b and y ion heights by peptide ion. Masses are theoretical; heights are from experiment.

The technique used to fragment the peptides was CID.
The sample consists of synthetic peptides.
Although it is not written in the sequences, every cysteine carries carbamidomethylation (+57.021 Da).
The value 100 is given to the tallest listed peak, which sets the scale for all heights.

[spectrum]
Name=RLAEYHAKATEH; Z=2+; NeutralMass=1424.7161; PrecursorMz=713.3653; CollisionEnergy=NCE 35
# m/e	Abund	annotation
341.230	2.0	b3
386.167	11.0	y3
421.219	5.0	b7^2
457.204	13.0	y4
470.272	10.0	b4
485.267	10.0	b8^2
520.785	15.0	b9^2
571.309	7.0	b10^2
585.299	10.0	y5
633.336	17.0	b5
635.831	100.0	b11^2
656.336	19.0	y6
770.394	22.0	b6
793.395	5.0	y7
841.432	18.0	b7
956.458	11.0	y8
969.526	33.0	b8
1040.564	12.0	b9
1141.611	5.0	b10
1156.538	2.0	y10
1270.654	40.0	b11

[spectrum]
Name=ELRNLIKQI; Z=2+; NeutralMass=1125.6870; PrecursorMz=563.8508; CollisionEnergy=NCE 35
# m/e	Abund	annotation
243.134	10.8	b2
257.143	1.5	b4^2
260.160	6.2	y2
370.227	4.6	b6^2
388.255	10.8	y3
399.235	6.2	b3
434.274	7.7	b7^2
442.787	9.2	y7^2
498.303	100.0	b8^2
499.329	56.9	y8^2
501.340	4.6	y4
513.278	4.6	b4
626.362	9.2	b5
739.446	18.5	b6
867.541	33.8	b7
884.568	10.8	y7
995.600	3.1	b8
997.652	9.2	y8

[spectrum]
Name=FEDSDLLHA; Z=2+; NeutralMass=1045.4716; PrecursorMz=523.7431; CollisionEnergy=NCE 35
# m/e	Abund	annotation
227.114	5.0	y2
277.118	42.0	b2
340.198	9.0	y3
385.688	2.0	y7^2
392.145	6.0	b3
450.209	3.0	y8^2
453.282	4.0	y4
479.177	44.0	b4
568.309	5.0	y5
594.204	3.0	b5
655.341	17.0	y6
707.288	3.0	b6
770.368	100.0	y7
820.372	2.0	b7
899.411	5.0	y8

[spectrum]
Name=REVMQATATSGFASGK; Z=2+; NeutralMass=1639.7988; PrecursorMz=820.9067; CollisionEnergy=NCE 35
# m/e	Abund	annotation
286.151	5.3	b2
291.166	41.3	y3
362.203	34.7	y4
385.219	10.7	b3
413.209	2.7	y9^2
444.224	4.0	b8^2
494.748	10.7	b9^2
499.251	4.0	y11^2
509.272	13.3	y5
516.260	18.7	b4
563.280	1.3	y12^2
566.293	34.7	y6
628.801	4.0	y13^2
640.309	8.0	b12^2
644.318	42.7	b5
653.325	58.6	y7
675.827	6.7	b13^2
715.356	44.0	b6
719.343	5.3	b14^2
742.856	1.3	y15^2
747.854	13.3	b15^2
754.373	56.0	y8
816.403	4.0	b7
825.410	10.7	y9
887.440	69.3	b8
926.458	33.3	y10
988.488	69.3	b9
997.495	25.3	y11
1075.520	40.0	b10
1125.553	9.3	y12
1132.542	50.7	b11
1256.594	10.7	y13
1279.610	76.0	b12
1350.647	100.0	b13
1355.662	8.0	y14
1437.679	48.0	b14
1484.705	5.3	y15
1494.701	32.0	b15

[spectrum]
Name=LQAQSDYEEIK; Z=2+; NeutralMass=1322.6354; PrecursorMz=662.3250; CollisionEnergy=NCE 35
# m/e	Abund	annotation
242.150	29.0	b2
260.197	3.0	y2
313.187	10.0	b3
341.176	1.0	y5^2
389.239	5.0	y3
441.246	6.0	b4
442.206	2.0	y7^2
518.282	8.0	y4
528.278	3.0	b5
541.754	5.0	y9^2
605.783	14.0	y10^2
643.305	9.0	b6
681.345	7.0	y5
796.372	9.0	y6
806.368	4.0	b7
883.404	37.0	y7
935.411	6.0	b8
1011.463	24.0	y8
1064.453	9.0	b9
1082.500	100.0	y9
1177.537	8.0	b10

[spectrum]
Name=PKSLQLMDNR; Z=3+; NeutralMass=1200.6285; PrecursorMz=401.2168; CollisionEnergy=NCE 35
# m/e	Abund	annotation
157.097	1.0	b3^2
175.119	5.0	y1
213.639	2.0	b4^2
226.155	4.0	b2
268.118	32.0	y4^2
277.668	8.0	b5^2
289.162	100.0	y2
313.187	3.0	b3
324.660	20.0	y5^2
334.211	32.0	b6^2
388.690	8.0	y6^2
404.189	9.0	y3
426.271	4.0	b4
445.232	2.0	y7^2
457.244	46.0	b8^2
488.748	4.0	y8^2
514.266	2.0	b9^2
535.229	90.0	y4
552.795	13.0	y9^2
554.330	14.0	b5
648.313	48.0	y5
667.414	15.0	b6

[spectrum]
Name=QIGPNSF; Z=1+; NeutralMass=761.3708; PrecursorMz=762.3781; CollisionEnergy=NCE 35
# m/e	Abund	annotation
299.171	4.3	b3
367.161	1.1	y3
464.214	29.3	y4
510.267	5.4	b5
521.235	100.0	y5
597.299	10.9	b6
634.320	5.4	y6

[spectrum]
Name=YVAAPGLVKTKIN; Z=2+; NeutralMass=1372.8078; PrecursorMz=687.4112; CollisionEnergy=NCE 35
# m/e	Abund	annotation
246.145	1.2	y2
263.139	16.5	b2
334.176	22.4	b3
405.213	11.8	b4
450.271	1.2	b9^2
475.287	11.8	y4
485.308	42.4	y9^2
500.795	4.7	b10^2
502.266	2.4	b5
520.827	16.5	y10^2
556.345	30.6	y11^2
559.287	15.3	b6
564.842	36.5	b11^2
603.382	20.0	y5
605.880	9.4	y12^2
621.384	100.0	b12^2
672.372	3.5	b7
702.451	4.7	y6
771.440	7.1	b8
815.535	11.8	y7
872.556	4.7	y8
899.535	17.7	b9
969.609	71.8	y9
1040.646	7.1	y10
1111.683	8.2	y11
1128.678	11.8	b11

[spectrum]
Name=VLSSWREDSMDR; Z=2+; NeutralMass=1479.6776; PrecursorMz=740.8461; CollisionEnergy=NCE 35
# m/e	Abund	annotation
290.146	2.0	y2
421.186	2.0	y3
508.218	92.0	y4
530.757	1.0	b9^2
547.738	3.0	y8^2
573.303	1.0	b5
591.254	3.0	y9^2
623.245	10.0	y5
634.770	8.0	y10^2
691.312	3.0	y11^2
729.404	6.0	b6
752.288	7.0	y6
858.447	8.0	b7
973.474	100.0	b8
1060.506	4.0	b9
1094.468	2.0	y8
1191.546	4.0	b10
1306.573	51.0	b11

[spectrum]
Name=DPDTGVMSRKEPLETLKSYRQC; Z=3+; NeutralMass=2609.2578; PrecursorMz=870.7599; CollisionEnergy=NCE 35
# m/e	Abund	annotation
626.271	7.4	y4
657.311	3.7	b12^2
697.858	22.2	y11^2
713.304	25.9	y5
713.853	7.4	b13^2
762.380	100.0	y12^2
778.375	3.7	b14^2
803.324	3.7	b8
826.427	25.9	y13^2
828.898	11.1	b15^2
841.398	25.9	y6
947.994	7.4	y15^2
949.488	11.1	b17^2
954.483	7.4	y7
1013.514	11.1	y16^2
1055.530	11.1	y8
1091.559	11.1	y18^2
1142.083	11.1	y19^2
1184.573	3.7	y9
1199.596	7.4	y20^2
1216.563	7.4	b11

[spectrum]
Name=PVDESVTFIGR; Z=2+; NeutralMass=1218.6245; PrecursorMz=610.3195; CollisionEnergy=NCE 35
# m/e	Abund	annotation
175.119	2.0	y1
197.128	3.0	b2
232.140	30.0	y2
312.155	11.0	b3
345.224	28.0	y3
441.198	14.0	b4
492.293	100.0	y4
512.259	7.0	y9^2
528.230	3.0	b5
561.793	2.0	y10^2
593.341	18.0	y5
627.298	3.0	b6
692.409	9.0	y6
728.346	11.0	b7
779.441	2.0	y7
875.415	7.0	b8
908.484	2.0	y8
988.499	9.0	b9
1023.511	4.0	y9
1045.520	2.0	b10

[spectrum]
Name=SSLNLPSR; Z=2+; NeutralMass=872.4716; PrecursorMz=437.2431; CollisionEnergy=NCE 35
# m/e	Abund	annotation
175.071	13.0	b2
262.151	3.0	y2
288.155	8.0	b3
350.211	38.0	y6^2
359.204	100.0	y3
393.727	6.0	y7^2
402.198	16.0	b4
472.288	32.0	y4
515.282	33.0	b5
586.331	53.0	y5
612.335	2.0	b6
699.415	28.0	y6